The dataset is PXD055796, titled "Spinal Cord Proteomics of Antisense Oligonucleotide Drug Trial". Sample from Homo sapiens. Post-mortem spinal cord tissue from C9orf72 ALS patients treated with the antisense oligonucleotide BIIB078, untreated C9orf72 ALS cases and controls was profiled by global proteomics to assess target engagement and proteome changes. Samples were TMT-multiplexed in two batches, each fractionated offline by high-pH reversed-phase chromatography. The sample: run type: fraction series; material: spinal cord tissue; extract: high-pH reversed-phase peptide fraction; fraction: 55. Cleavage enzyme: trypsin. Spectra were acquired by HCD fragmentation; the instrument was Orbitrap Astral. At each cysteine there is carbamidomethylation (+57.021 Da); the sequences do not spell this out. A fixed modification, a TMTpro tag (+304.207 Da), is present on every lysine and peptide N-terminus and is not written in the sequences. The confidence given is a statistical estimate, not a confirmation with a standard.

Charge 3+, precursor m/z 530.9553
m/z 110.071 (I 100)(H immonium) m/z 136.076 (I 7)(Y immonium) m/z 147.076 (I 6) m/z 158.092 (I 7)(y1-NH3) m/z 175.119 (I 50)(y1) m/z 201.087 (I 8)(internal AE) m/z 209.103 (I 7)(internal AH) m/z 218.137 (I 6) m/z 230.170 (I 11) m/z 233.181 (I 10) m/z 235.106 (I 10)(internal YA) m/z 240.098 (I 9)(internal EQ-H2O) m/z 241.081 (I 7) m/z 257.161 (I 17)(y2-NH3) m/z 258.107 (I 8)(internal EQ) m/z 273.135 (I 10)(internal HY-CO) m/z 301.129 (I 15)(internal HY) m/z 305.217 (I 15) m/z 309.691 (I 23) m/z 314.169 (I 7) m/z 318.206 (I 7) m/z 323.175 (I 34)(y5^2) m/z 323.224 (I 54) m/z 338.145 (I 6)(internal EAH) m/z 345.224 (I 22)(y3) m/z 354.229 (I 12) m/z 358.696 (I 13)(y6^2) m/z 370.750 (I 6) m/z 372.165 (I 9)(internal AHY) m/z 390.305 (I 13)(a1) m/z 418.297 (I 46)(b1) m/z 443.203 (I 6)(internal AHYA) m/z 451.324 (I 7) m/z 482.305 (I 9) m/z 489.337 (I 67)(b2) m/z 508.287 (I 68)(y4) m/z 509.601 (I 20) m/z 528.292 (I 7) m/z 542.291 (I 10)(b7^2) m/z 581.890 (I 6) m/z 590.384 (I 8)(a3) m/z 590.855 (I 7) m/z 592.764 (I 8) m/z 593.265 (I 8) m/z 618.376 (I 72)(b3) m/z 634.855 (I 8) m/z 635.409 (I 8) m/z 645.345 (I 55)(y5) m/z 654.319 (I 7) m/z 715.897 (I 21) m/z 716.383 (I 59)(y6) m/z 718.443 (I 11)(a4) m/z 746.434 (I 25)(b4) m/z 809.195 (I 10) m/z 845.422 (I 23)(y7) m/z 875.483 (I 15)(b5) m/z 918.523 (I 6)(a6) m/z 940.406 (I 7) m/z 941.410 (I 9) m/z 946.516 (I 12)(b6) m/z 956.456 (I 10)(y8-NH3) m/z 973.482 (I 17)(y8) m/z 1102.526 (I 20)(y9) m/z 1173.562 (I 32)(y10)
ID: LAEQEAHYAVR
Confidence: 99%
PTMs: only the fixed ones
Share of listed intensity explained: 75%
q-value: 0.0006
Protein match: GTPase IMAP family member 4 (GIMAP4, Q9NUV9)
Order not shown by the fragments: A9-V10